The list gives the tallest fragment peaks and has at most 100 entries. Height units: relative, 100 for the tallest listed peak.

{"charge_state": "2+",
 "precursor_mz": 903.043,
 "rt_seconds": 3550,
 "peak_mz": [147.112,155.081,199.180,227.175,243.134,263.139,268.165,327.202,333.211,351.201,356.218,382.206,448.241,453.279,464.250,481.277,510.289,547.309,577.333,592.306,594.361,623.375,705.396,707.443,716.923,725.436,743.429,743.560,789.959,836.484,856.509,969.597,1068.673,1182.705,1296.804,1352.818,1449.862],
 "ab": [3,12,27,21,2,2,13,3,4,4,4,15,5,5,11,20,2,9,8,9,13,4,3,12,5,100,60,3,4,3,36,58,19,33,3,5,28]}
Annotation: 147.112 [y1] | 155.081 [int. PG] | 199.180 [a2] | 227.175 [b2] | 243.134 [int. LE] | 268.165 [int. PGL] | 327.202 [int. LNV] | 333.211 [y3] | 356.218 [b3] | 382.206 [int. PGLN] | 448.241 [y4] | 481.277 [int. PGLNV] | 510.289 [b5] | 547.309 [y5] | 594.361 [int. PGLNVL] | 623.375 [b6] | 716.923 [y14-NH3^2+] | 725.436 [y14^2+] | 743.429 [y7] | 789.959 [y15^2+] | 836.484 [b8] | 856.509 [y8] | 969.597 [y9] | 1068.673 [y10] | 1182.705 [y11] | 1352.818 [y13] | 1449.862 [y14]
Likeliest peptide: ILEPGLNVLLPVVDSVK
Confidence: almost certain, 99%
Other contenders: none close
PTMs: none | Elemental formula: C84H145N19O24 | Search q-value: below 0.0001 | Taxon: Nezara viridula | Measured neutral mass: 1804.071 Da | Residues whose order the peaks leave open: P11-V12, S15-V16

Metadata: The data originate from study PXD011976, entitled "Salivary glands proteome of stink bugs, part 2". Biological source: Nezara viridula. Recorded for this sample: material: salivary glands; sex and stage: mature female; extract: soluble protein extract, trypsin digest. Cleaved with trypsin. Instrument: Q Exactive Plus.